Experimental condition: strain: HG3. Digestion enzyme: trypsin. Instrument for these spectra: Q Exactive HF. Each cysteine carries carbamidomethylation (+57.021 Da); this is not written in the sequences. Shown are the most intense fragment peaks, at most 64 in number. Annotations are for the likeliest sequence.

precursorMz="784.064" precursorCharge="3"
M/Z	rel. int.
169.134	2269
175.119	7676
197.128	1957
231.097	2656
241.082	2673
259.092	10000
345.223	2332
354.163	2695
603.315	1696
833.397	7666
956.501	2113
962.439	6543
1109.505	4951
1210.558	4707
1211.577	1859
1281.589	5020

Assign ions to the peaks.
  169.134 internal PV-CO
  175.119 y1
  197.128 internal PV
  231.097 a2
  241.082 b2-H2O
  259.092 b2
  345.223 y3
  354.163 b3-H2O
  603.315 y5
  833.397 y7
  956.501 b9
  962.439 y8
  1109.505 y9
  1210.558 y10
  1281.589 y11

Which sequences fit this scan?
EEIFGPVLAIATFETEEEAVR
Certainty: confident, 99%